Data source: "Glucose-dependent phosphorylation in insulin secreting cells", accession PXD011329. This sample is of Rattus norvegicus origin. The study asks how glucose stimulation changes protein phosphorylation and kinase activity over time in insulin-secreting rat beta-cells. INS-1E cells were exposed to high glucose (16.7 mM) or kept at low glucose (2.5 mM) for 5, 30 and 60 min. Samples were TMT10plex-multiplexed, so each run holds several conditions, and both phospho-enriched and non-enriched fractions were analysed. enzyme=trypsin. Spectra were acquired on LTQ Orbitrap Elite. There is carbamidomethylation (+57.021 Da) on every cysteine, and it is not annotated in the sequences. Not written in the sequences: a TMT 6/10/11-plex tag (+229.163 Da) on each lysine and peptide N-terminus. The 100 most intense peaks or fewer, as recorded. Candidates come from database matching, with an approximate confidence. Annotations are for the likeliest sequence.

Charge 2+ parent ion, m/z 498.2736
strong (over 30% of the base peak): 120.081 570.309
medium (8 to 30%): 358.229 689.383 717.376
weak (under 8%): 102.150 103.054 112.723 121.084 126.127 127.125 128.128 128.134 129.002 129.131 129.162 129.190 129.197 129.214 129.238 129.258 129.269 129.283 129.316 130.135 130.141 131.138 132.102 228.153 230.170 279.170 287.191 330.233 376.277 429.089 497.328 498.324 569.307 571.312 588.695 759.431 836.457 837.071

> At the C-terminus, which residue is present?
Leucine or isoleucine [L/I].

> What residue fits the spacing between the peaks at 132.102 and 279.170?
Observed difference: 147.068. Matching residue: phenylalanine (F). Residue mass: 147.068.

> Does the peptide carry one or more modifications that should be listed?
None to report.

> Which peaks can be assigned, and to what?
120.081 imm(F), 570.309 b4, 358.229 b2, 689.383 a5, 717.376 b5, 279.170 y2, 132.102 y1, 571.312 b4 13C, 130.135 reporter, 121.084 imm(F) 13C, 330.233 a2, 130.141 reporter, 230.170 intact tag, 287.191 b1, 127.125 reporter, 129.131 reporter, 128.134 reporter, 126.127 reporter, 128.128 reporter, 131.138 reporter

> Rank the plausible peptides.
GAPDFFL [0.99]

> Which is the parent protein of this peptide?
Transcription factor MafA (Mafa, D3ZNT6), residues 355 to 361; the same sequence is also encoded elsewhere (other genes: 1).

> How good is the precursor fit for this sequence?
Theoretical m/z 498.2736; mass error 0.0 ppm.

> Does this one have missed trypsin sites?
None.